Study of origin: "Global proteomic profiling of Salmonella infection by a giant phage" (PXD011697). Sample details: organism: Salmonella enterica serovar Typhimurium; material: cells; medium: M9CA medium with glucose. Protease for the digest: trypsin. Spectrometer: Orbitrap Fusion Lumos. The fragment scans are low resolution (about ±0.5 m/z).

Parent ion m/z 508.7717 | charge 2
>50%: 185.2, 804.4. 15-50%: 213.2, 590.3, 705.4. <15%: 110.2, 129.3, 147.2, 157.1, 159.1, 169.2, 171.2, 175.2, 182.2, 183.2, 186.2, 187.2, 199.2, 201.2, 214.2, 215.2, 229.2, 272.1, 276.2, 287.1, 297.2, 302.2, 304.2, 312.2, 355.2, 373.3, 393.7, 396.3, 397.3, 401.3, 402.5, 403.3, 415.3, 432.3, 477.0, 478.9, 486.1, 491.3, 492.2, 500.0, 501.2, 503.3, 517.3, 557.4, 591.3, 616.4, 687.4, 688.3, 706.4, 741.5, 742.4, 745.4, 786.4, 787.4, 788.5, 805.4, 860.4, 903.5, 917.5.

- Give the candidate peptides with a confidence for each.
  LVVDSAQER 99%

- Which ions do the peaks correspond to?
  157.1 (y1-H2O) | 175.2 (y1) | 185.2 (a2) | 213.2 (b2) | 304.2 (y2) | 432.3 (y3) | 503.3 (y4) | 557.4 (a6) | 590.3 (y5) | 591.3 (y5 13C) | 687.4 (y6-H2O) | 705.4 (y6) | 706.4 (y6 13C) | 786.4 (y7-H2O) | 804.4 (y7) | 805.4 (y7 13C) | 903.5 (y8)

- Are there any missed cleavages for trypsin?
  None present.